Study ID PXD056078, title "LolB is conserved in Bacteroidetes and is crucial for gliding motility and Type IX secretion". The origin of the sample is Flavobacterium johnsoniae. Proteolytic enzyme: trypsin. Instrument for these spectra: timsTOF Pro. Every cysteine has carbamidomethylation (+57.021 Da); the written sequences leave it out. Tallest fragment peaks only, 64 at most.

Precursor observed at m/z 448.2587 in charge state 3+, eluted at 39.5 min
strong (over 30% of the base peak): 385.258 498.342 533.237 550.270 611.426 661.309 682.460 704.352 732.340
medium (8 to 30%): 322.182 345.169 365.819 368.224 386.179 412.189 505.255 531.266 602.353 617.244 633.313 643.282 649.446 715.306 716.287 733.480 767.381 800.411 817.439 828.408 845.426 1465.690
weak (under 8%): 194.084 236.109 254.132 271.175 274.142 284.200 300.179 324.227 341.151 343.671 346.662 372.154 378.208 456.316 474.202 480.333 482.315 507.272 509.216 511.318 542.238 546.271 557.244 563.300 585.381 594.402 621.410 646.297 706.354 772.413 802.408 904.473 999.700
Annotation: 385.258 y3 +PLR, 498.342 y4 +L, 611.426 y5 +I, 682.460 y6 +A, 386.179 b3 +DRN, 533.237 b4 +F, 661.309 b5 +Q, 732.340 b6 +A, 845.426 b7 +I, 271.175 y2-NH3, 368.224 y3-NH3, 480.333 y4-H2O, 594.402 y5-NH3, 643.282 b5-H2O, 715.306 b6-NH3, 828.408 b7-NH3, 505.255 a4, 633.313 a5, 704.352 a6, 324.227 int(ILP)
Interpretation: DRNFQAILPLR
Match probability: 0.99
Intensity explained: 65%
Order not shown by the fragments: D1-N3, P9-R11